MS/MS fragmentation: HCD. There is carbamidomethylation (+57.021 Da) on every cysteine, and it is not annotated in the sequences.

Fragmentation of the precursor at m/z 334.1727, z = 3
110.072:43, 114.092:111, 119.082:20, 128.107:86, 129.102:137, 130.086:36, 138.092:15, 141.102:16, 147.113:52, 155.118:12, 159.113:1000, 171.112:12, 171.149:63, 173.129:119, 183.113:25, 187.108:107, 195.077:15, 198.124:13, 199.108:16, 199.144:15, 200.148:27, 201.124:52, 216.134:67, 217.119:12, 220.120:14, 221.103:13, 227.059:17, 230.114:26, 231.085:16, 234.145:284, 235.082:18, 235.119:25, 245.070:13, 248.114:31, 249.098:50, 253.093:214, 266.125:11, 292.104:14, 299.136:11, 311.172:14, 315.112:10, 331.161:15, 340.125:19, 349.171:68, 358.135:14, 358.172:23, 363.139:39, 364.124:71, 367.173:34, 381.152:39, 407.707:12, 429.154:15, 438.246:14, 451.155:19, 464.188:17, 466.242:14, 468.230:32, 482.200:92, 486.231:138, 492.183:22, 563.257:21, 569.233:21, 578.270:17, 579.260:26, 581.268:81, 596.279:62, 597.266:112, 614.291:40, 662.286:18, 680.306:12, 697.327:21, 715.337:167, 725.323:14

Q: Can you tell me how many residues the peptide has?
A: A total of 9 residues.

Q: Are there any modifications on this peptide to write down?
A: No.

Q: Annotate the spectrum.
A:
* 110.07 = H immonium
* 129.10 = y1-H2O
* 130.09 = y1-NH3
* 147.11 = y1
* 159.11 = a2
* 171.15 = int(VV-CO)
* 173.13 = int(VT-CO)
* 183.11 = int(VT-H2O)
* 187.11 = b2
* 199.14 = int(VV)
* 201.12 = int(VT)
* 216.13 = y2-H2O
* 217.12 = y2-NH3
* 230.11 = int(TQ)
* 234.15 = y2
* 253.09 = int(HD)
* 266.13 = int(QH)
* 299.14 = y5-NH3++
* 331.16 = y3-H2O
* 340.13 = int(HDS)
* 349.17 = y3
* 358.17 = y6++
* 367.17 = int(TQH)
* 381.15 = int(QHD)
* 407.71 = y7++
* 466.24 = int(VTQH)
* 482.20 = int(TQHD)
* 486.23 = y4
* 596.28 = y5-H2O
* 597.27 = y5-NH3
* 614.29 = y5
* 697.33 = y6-H2O
* 715.34 = y6

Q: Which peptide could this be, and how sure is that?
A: SVVTQHDSK (confidence 99%)

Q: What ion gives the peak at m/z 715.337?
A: For m/z 715.337, the assignment is y6: the last 6 residues (TQHDSK), charge 1+.

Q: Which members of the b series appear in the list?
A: b2.

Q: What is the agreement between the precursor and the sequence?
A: Calculated m/z 334.1735 implies an error of -2.2 ppm.